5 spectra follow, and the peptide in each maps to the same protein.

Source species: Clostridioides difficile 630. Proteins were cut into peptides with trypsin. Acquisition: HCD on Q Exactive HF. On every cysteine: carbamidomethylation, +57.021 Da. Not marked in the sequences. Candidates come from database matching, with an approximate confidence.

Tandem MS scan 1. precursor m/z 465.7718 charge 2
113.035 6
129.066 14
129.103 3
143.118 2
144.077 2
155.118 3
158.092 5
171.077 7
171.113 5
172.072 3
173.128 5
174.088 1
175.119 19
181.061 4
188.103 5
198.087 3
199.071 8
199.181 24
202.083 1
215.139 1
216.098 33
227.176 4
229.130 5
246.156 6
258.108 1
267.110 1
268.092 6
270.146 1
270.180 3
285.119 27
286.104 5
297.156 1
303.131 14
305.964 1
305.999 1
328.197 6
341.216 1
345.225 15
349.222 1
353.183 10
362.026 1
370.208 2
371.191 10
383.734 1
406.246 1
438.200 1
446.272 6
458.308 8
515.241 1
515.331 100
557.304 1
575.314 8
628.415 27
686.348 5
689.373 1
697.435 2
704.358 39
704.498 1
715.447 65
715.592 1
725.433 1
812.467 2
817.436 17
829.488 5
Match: TNSIGIVAR
Estimated probability: 99%
Alternative assignments: none
Marked peaks: internal IG-CO (143.12); y1-NH3 (158.09); internal IG (171.11); internal NS-CO (174.09); y1 (175.12); a2 (188.10); b2-H2O (198.09); b2-NH3 (199.07); internal NS (202.08); b2 (216.10); y2-NH3 (229.13); y2 (246.16); internal GIV (270.18); b3-H2O (285.12); b3-NH3 (286.10); b3 (303.13); y3-NH3 (328.20); internal GIVA (341.22); y3 (345.23); y7-H2O 2+ (349.22); y8-H2O 2+ (406.25); y4 (458.31); y5 (515.33); y6 (628.42); y7-H2O (697.44); y7 (715.45); y8-NH3 (812.47); y8 (829.49)

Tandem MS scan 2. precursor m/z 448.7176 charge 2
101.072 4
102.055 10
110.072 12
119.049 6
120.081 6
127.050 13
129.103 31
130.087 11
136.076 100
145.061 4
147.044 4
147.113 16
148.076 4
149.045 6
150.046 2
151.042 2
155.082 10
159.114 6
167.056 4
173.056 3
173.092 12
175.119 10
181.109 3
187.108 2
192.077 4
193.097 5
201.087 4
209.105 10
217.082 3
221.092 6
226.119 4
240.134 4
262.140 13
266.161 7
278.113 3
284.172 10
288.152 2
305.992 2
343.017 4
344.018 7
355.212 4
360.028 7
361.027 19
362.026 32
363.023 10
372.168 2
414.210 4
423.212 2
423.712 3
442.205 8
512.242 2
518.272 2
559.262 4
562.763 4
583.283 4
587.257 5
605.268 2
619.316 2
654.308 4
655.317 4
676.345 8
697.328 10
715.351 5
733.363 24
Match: YGGTYAHK
Estimated probability: 99%
Alternative assignments: none
Marked peaks: H immonium (110.07); y1-H2O (129.10); y1-NH3 (130.09); Y immonium (136.08); y1 (147.11); a2 (193.10); b2 (221.09); y2-H2O (266.16); b3 (278.11); y2 (284.17); y3 (355.21); internal YAH (372.17); y4 (518.27); y5 (619.32); y6 (676.35); y7-H2O (715.35); y7 (733.36)

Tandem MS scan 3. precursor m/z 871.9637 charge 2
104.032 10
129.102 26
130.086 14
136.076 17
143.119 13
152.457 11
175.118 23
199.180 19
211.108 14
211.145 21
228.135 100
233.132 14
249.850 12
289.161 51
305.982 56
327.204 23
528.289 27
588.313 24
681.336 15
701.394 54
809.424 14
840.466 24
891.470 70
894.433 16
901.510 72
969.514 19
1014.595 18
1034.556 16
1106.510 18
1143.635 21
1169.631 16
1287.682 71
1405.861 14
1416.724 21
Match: INVEGSEISIIAIDNR
Estimated probability: 99%
Alternative assignments: none
Marked peaks: y1 (175.12); b2-NH3 (211.11); b2 (228.14); y2 (289.16); b3 (327.20); y5 (588.31); y6 (701.39); y8 (901.51); y9 (1014.60); y10 (1143.64); y12 (1287.68); y13 (1416.72)

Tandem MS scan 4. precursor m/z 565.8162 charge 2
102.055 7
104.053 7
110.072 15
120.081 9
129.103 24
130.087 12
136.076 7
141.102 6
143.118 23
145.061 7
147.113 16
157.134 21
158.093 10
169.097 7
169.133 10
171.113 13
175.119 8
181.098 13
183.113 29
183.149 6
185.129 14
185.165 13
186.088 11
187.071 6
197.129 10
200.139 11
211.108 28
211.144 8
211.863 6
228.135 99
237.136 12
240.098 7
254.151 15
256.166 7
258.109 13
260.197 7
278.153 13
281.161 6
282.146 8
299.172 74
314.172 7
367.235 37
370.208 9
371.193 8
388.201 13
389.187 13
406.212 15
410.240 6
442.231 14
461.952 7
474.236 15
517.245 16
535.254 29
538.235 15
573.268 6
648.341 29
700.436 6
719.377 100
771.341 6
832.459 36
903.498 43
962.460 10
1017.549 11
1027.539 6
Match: LNAIAIEQMK
Estimated probability: 99%
Alternative assignments: none
Marked peaks: E immonium (102.06); M immonium (104.05); y1-H2O (129.10); y1-NH3 (130.09); y1 (147.11); internal AI-CO (157.13); internal NA-CO (158.09); internal AI (185.13); internal NA (186.09); a2 (200.14); b2-NH3 (211.11); b2 (228.14); internal EQ-H2O (240.10); internal AIA (256.17); internal EQ (258.11); y2 (278.15); b3-H2O (281.16); b3-NH3 (282.15); b3 (299.17); internal AIE (314.17); internal NAIA (370.21); internal IEQ (371.19); y3-H2O (388.20); y3-NH3 (389.19); y3 (406.21); internal AIEQ (442.23); y4-H2O (517.25); y4 (535.25); y5 (648.34); y6 (719.38); y7 (832.46); y8 (903.50); y9 (1017.55)

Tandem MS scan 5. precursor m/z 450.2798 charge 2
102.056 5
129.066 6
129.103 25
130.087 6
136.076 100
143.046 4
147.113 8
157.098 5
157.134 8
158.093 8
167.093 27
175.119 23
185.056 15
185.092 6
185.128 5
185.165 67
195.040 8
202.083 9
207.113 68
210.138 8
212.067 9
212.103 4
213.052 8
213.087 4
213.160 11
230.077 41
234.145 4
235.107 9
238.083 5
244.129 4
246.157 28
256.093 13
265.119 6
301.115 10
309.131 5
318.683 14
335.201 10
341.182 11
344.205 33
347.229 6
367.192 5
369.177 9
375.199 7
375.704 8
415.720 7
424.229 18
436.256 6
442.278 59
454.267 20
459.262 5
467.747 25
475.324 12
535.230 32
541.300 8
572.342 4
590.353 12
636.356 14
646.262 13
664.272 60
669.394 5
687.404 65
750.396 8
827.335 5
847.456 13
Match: LVPDKLSK
Estimated probability: 99%
Alternative assignments: none
Marked peaks: y1-H2O (129.10); y1-NH3 (130.09); y1 (147.11); a2 (185.17); b2 (213.16); y2 (234.15); y6-H2O 2+ (335.20); internal PDK (341.18); y6 2+ (344.21); y3 (347.23); internal PDKL (454.27); y4 (475.32); internal PDKLS (541.30); y5-H2O (572.34); y5 (590.35); y6-H2O (669.39); y6 (687.40)

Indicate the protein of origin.
Conjugative transposon protein Tn1549-like, CTn2-Orf17 (CD630_04220, Q188L3).

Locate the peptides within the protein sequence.
INVEGSEISIIAIDNR (4-19), TNSIGIVAR (90-98), YGGTYAHK (102-109), LVPDKLSK (166-173), LNAIAIEQMK (246-255).

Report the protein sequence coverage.
Coverage by residue: 51 of 267 (19%).